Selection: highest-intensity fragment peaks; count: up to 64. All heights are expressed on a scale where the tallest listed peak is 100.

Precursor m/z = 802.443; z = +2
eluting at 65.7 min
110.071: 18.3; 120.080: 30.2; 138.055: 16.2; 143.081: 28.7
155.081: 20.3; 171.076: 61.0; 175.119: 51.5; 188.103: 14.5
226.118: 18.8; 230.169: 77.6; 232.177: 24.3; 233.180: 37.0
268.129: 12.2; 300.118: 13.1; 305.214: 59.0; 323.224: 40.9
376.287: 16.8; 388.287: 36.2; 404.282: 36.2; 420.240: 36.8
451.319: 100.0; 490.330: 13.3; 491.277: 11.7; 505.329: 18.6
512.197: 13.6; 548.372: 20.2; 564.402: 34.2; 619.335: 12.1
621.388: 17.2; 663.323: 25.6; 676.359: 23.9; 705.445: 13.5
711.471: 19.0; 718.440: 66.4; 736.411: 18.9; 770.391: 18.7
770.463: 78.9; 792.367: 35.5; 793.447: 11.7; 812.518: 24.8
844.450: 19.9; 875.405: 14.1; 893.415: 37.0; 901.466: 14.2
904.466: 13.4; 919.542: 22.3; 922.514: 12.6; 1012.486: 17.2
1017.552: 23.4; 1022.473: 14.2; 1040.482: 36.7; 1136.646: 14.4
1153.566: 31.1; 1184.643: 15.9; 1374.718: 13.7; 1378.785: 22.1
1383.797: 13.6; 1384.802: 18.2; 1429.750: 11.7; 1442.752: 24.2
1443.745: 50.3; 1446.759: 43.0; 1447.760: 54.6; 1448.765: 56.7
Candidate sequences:
1. [TMTpro]-DNEETFLK[TMTpro] 99%
PTMs: a TMTpro tag on the N-terminus and a TMTpro tag on K8 | Calculated mass: 1602.8750 Da | Bond coverage: 6 of 7 | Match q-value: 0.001 | Protein: Albumin (ALB, P02768) | Termini: one end was not made by the enzyme
Explained peaks: y1 at 451.319 | whole tag at 305.214 | b5 at 893.415 | b1 at 420.240 | b6 at 1040.482 | b4 at 792.367 | y2 at 564.402 | b7 at 1153.566 | immonium F at 120.080 | b3 at 663.323 | y4 at 812.518 | y3 at 711.471 | a6 at 1012.486 | y7 at 1184.643 | b6-H2O at 1022.473 | b5-H2O at 875.405

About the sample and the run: The sample was obtained from Homo sapiens. The proteins underwent trypsin digestion. The peptide ions were fragmented by HCD; the mass spectrometer was Orbitrap Exploris 480.